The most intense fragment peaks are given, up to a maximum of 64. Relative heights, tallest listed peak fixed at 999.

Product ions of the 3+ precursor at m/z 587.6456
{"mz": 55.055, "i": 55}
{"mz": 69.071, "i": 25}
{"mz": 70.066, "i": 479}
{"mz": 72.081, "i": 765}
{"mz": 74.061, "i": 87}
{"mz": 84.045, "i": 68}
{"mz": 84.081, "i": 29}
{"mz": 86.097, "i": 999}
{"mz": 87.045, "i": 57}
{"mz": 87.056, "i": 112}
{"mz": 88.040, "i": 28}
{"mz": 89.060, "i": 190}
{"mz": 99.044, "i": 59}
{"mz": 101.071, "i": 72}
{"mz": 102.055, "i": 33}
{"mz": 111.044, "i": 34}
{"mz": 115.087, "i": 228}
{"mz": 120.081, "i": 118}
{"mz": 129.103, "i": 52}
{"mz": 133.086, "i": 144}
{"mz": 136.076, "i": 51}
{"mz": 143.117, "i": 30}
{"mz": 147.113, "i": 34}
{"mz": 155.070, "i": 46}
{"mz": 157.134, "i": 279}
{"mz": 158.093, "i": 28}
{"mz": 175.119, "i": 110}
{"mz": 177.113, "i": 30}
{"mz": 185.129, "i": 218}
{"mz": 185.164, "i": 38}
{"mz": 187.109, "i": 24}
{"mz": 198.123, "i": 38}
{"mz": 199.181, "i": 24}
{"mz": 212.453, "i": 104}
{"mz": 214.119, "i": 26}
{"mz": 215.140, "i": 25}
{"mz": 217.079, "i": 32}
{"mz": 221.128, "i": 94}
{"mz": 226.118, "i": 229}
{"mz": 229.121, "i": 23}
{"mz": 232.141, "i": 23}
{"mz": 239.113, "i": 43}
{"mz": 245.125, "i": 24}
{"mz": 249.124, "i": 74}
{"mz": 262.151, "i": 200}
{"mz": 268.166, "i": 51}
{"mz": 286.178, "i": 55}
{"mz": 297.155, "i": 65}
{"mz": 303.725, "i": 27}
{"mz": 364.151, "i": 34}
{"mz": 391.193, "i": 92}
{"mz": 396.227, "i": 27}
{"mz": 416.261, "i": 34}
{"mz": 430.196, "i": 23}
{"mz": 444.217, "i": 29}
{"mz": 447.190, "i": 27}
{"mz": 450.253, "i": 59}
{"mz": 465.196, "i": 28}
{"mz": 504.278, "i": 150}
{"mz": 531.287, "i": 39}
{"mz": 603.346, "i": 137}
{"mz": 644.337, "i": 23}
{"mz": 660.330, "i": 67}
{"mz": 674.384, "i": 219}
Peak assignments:
* 175.119 = y1
* 262.151 = y2
* 391.193 = y3
* 504.278 = y4
* 603.346 = y5
* 674.384 = y6
* 450.253 = y8++
* 185.129 = b2
* 286.178 = b3
* 158.093 = y1-NH3
* 245.125 = y2-NH3
* 268.166 = b3-H2O
* 157.134 = a2
* 198.123 = PQ-CO internal
* 214.119 = VN internal
* 221.128 = TF-CO internal
* 226.118 = PQ internal
* 249.124 = TF internal
* 297.155 = PQA internal
* 364.151 = FTD internal
* 396.227 = PQAV internal
* 430.196 = TDVN internal
* 465.196 = TFTD internal
* 70.066 = imm(P)
* 72.081 = imm(V)
* 74.061 = imm(T)
* 84.045 = imm(E-H2O)
* 86.097 = imm(L/I)
* 87.056 = imm(N)
* 88.040 = imm(D)
* 101.071 = imm(Q)
* 102.055 = imm(E)
* 120.081 = imm(F)
Candidates:
- LATFTDVNPQAVIESR, confident, 99%
Mods: none
Chemical formula: C77H125N21O26
Intensity explained: 75%
Backbone bonds with an ion: 9 of 15
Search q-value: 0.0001
Taxon: Fructobacillus tropaeoli
Observed mass: 1759.915 Da
Order not fixed by the main ion series: L1-A2, F4-N8, P9-Q10

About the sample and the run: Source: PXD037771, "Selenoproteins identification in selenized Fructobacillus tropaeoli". The sample was obtained from Fructobacillus tropaeoli. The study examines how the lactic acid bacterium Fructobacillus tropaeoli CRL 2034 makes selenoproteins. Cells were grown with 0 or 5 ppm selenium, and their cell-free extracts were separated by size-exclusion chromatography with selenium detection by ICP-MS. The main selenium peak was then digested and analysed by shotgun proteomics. Conditions of this sample: strain: CRL 2034; material: cell-free extract; medium: MRSf; time: 24 h growth; extract: size-exclusion chromatography selenium peak fraction, trypsin digest. The protease used was trypsin. Peptides were fragmented with HCD and the spectra were recorded on Q Exactive HF.